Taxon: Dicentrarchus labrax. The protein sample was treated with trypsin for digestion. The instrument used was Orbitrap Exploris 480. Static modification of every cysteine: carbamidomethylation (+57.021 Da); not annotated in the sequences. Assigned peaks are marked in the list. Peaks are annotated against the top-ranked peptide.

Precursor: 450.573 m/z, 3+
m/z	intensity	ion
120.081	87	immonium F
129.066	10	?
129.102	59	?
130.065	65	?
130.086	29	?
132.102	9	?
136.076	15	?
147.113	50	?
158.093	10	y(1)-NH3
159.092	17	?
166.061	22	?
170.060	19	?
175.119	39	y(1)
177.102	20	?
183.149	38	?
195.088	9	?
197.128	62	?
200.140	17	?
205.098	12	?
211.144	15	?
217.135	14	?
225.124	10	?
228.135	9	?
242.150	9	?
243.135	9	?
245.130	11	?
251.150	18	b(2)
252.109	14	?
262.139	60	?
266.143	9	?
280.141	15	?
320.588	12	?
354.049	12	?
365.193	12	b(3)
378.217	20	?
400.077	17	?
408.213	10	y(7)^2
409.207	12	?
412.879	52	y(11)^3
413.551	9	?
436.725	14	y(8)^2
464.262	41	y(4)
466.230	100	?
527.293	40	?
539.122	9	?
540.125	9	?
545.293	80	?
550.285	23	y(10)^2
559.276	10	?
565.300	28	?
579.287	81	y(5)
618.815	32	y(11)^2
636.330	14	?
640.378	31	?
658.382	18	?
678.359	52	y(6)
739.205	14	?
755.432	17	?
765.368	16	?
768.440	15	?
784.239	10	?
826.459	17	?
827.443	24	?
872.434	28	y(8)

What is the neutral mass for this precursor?
Subtract 1.00728 from the m/z and multiply the result by 3: 1348.697 Da.

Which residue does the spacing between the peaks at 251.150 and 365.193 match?
A gap of 114.043 fits asparagine (N), residue mass 114.043.

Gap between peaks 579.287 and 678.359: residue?
Observed 99.072, residue mass 99.068, matched to valine (V).

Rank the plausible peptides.
IHNIGHVDAAFR
Posterior probability: 0.99
Could also be: none